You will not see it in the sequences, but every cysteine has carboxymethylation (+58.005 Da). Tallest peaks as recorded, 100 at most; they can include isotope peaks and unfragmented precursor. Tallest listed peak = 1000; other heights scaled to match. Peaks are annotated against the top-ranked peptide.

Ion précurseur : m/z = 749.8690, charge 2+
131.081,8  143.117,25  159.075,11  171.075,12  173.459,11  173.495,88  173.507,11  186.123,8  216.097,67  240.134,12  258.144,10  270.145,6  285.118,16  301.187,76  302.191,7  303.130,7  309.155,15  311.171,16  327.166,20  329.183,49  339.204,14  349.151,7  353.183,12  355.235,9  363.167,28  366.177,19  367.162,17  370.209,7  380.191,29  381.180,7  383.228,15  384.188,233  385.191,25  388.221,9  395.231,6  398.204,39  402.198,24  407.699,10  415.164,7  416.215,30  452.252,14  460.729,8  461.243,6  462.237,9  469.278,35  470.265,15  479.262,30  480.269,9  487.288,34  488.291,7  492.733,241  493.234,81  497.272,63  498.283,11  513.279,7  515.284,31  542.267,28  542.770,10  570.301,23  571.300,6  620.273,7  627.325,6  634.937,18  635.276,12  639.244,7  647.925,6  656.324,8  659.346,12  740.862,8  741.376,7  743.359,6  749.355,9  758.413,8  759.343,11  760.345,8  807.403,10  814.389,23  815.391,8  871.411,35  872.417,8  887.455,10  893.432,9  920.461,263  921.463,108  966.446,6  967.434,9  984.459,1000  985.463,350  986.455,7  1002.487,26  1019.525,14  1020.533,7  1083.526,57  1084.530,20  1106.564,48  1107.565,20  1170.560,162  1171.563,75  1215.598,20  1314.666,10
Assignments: y5 = 513.279, y6 +G = 570.301, y8 +PM(+15.99) = 814.389, y8 2+ = 407.699, y9 +G = 871.411, y10 +P(+15.99) = 984.459, y10 2+ = 492.733, y11 2+ +V = 542.267, b2 +SA = 159.075, b3 +G = 216.097, b4 +I = 329.183, b5 +S = 416.215, b6 +V = 515.284, b12 = 1083.526, y10-CH4SO = 920.461, y10-H2O = 966.446, y10-NH3 = 967.434, y11-CH4SO = 1019.525, y12-CH4SO = 1106.564, b4-H2O = 311.171, b5-H2O = 398.204, b6-H2O = 497.272, a2 = 131.081, a4 = 301.187, a5 = 388.221, a6 = 487.288, p-H2O 2+ = 740.862, int(P(+15.99)G) = 171.075, int(GIS-H2O) = 240.134, int(GIS) = 258.144, int(VP(+15.99)G) = 270.145, int(P(+15.99)GPM(+15.99)) = 415.164, a4 13C = 302.191, a6 13C = 488.291, y10 2+ 13C = 493.234, y11 2+ 13C = 542.770, y6 13C = 571.300, y8 13C = 815.391, y9 13C = 872.417, y10-CH4SO 13C = 921.463, y10 13C = 985.463, y11-CH4SO 13C = 1020.533, b12 13C = 1084.530, y12-CH4SO 13C = 1107.565
Top candidate: SAGISVP(+15.99)GPM(+15.99)GPSGPR
Conf.: likely
Runners-up: SAGISVP(+15.99)GP(+15.99)MGPSGPR - unlikely

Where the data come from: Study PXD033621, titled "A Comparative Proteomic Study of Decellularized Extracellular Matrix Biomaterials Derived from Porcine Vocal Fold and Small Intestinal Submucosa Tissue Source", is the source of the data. The sample under study is from Sus scrofa. Conditions of this sample: material: small intestinal submucosa; treatment: decellularized (commercial). Enzymatic digestion was performed using trypsin. For these measurements the instrument was Orbitrap Fusion.